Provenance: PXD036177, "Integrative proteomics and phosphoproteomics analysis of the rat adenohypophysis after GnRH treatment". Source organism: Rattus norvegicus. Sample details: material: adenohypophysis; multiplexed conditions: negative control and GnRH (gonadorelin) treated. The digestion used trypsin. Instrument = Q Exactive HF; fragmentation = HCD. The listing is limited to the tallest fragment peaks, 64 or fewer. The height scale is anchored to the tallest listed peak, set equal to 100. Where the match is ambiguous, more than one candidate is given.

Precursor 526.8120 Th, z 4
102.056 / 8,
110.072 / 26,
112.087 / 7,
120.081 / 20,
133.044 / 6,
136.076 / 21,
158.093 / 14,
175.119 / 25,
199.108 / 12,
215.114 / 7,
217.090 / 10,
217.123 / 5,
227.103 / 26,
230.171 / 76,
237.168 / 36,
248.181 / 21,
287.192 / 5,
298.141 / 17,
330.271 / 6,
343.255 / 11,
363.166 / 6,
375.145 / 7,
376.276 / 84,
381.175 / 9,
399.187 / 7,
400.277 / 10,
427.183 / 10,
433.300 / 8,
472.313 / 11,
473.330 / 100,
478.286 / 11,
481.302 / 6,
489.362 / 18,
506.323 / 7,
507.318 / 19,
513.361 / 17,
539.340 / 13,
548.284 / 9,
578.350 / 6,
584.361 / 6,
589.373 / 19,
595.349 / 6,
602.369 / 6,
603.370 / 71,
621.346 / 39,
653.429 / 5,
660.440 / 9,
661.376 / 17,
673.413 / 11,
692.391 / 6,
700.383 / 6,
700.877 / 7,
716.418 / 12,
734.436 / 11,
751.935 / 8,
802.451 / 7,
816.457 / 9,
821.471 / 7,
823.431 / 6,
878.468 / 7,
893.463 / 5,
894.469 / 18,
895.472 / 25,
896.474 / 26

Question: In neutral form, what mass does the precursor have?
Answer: 2103.219 Da [(m/z − 1.00728) × 4].

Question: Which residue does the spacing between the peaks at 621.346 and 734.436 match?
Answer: The observed gap, 113.090, agrees with the residue mass of leucine or isoleucine (L/I), 113.084.

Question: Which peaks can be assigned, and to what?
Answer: y1 376.276, y2 473.330, y2^2+ 237.168, y3 602.369, y4 673.413, y5 802.451, b1 343.255, b2 506.323, b3 621.346, b4 734.436, b6^2+ 603.370, b8^2+ 716.418, b9^2+ 751.935, b10^2+ 816.457, y3-H2O 584.361, int. PE-CO 199.108, int. PE 227.103, int. PEA 298.141, int. PEAE 427.183, imm E 102.056, imm Y 136.076, intact tag 230.171

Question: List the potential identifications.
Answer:
#1 [TMT6plex]-IYDLNK[TMT6plex]PEAEPK[TMT6plex]	firm

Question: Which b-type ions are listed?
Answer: b1, b2, b3, b4, b6, b8, b9 and b10.

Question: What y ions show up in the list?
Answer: y1, y2, y3, y4 and y5.

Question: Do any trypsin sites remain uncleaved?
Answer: None were missed.